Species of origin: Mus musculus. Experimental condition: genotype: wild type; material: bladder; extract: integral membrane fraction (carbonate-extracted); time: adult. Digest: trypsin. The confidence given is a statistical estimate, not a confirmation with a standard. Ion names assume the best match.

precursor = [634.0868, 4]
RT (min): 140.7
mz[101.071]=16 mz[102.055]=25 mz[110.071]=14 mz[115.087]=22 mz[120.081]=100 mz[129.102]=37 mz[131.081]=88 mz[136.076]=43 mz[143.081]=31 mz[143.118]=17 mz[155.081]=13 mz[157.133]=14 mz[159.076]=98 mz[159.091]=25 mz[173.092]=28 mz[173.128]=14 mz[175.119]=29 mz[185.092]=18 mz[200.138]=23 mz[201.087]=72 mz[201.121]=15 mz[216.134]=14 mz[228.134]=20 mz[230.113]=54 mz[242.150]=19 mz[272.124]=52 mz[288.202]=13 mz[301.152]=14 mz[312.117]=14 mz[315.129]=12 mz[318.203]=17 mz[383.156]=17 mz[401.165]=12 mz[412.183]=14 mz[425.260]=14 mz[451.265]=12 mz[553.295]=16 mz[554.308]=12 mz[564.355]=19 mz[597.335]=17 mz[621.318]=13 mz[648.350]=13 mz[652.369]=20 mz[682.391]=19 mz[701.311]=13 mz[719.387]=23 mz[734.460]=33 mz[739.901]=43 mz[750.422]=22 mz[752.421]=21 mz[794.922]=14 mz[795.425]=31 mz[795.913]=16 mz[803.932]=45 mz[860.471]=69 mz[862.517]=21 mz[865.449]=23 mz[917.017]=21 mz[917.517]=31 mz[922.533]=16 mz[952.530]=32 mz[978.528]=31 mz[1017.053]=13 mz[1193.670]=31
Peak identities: y(1) at 175.119, y(2) at 288.202, y(3) at 425.260, y(5)++ at 318.203, y(6) at 750.422, y(7) at 865.449, y(8) at 978.528, y(10) at 1193.670, y(10)++ at 597.335, y(12)++ at 682.391, y(13)++ at 739.901, y(14)++ at 803.932, y(15)++ at 860.471, y(16)++ at 917.017, y(17)++ at 952.530, y(18)++ at 1017.053, b(2) at 159.076, b(3) at 230.113, b(4) at 301.152, b(8) at 701.311, y(14)-H2O++ at 794.922, y(14)-NH3++ at 795.425, b(5)-H2O at 412.183, a(2) at 131.081, AA-CO internal at 115.087, AA internal at 143.081, AE-CO internal at 173.092, AE internal at 201.087, SK internal at 216.134, LQ internal at 242.150, AAE internal at 272.124, QDA internal at 315.129, AEAE internal at 401.165, immonium Q at 101.071, immonium E at 102.055, immonium H at 110.071, y(16)++ iso1 at 917.517
Candidate: SAAAEAEAILQDAVSKLDDPLHLR
Estimated confidence: 99%
Modifications: none
Molecular formula: C109H181N31O38
Intensity explained: 65%
Bonds covered: 18 of 23
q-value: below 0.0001
Taxon: Mus musculus